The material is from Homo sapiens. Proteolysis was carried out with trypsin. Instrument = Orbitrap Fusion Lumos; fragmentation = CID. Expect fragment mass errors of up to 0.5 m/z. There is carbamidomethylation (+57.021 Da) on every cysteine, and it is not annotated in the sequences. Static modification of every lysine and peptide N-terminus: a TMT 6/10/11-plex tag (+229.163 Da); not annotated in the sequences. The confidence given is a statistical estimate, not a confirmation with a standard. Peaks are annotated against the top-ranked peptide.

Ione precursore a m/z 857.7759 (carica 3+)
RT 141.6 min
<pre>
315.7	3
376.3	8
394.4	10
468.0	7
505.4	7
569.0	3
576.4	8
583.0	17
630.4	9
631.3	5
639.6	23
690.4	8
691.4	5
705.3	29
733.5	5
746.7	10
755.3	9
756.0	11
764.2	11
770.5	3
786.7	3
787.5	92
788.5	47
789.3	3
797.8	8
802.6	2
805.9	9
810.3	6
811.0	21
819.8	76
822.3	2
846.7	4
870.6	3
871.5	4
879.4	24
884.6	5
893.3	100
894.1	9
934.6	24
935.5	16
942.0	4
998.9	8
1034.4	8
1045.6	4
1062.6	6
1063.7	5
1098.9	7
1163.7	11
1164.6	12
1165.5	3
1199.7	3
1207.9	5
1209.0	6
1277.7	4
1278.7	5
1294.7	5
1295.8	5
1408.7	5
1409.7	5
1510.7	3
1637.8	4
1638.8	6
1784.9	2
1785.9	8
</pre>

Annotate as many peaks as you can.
{"376.3": "y1", "505.4": "y2", "576.4": "y3", "690.4": "y4", "787.5": "y5", "394.4": "y5^2+", "934.6": "y6", "468.0": "y6^2+", "1062.6": "y7", "1163.7": "y8", "1294.7": "y9", "630.4": "b3", "315.7": "b3^2+", "1164.6": "b7", "1277.7": "b8", "639.6": "b8^2+", "1408.7": "b9", "705.3": "b9^2+", "755.3": "b10^2+", "1637.8": "b11", "819.8": "b11^2+", "1784.9": "b12", "893.3": "b12^2+", "998.9": "b14^2+", "770.5": "y5-17", "1045.6": "y7-17", "746.7": "b10-18^2+", "788.5": "y5 isotope", "935.5": "y6 isotope", "1063.7": "y7 isotope", "1165.5": "b7 isotope", "1295.8": "y9 isotope", "1409.7": "b9 isotope"}

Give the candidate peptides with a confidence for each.
- REDFQMQLMTQFPNAEK	0.99

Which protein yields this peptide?
Dedicator of cytokinesis protein 2 (DOCK2, Q92608), residues 1371 to 1387.

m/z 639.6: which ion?
The signal at m/z 639.6 corresponds to b8^2+, namely the first 8 residues (REDFQMQL), charge 2+.

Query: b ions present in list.
b3, b7, b8, b9, b10, b11, b12 and b14.